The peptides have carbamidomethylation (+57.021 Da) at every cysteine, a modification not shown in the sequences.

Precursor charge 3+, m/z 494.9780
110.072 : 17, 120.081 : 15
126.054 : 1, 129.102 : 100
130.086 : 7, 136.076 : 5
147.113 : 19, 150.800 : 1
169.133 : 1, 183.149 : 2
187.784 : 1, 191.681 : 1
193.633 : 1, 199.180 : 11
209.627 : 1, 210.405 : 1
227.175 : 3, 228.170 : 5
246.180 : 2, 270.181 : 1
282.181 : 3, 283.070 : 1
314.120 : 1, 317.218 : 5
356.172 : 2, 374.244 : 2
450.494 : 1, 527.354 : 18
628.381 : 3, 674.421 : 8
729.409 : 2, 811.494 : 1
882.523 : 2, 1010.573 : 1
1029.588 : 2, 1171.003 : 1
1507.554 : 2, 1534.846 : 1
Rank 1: VKIIFAHFPIAVK (0.99)
Modifications: none
Formula: C75H119N17O14
Calculated monoisotopic mass: 1481.9122 Da
Precursor error: -0.0 ppm
Bond coverage: 9 of 12
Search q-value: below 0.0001
Taxon: Nitrososphaera viennensis
Fragment ions:
y1 147.11
y2 246.18
y3 317.22
y5 527.35
y6 674.42
y7 811.49
y8 882.52
y9 1029.59
y11^2 628.38
b2 228.17
y1-H2O 129.10
y1-NH3 130.09
int II-CO 199.18
int II 227.18
int PIA 282.18
int FAH 356.17
int IIF 374.24
immonium H 110.07
immonium F 120.08

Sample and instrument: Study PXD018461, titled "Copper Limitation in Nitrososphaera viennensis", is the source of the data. Sample: Nitrososphaera viennensis EN76. enzyme=trypsin. Instrument used: Q Exactive Plus. Processing: isotope clusters collapsed and converted to charge 1; other peaks left as measured.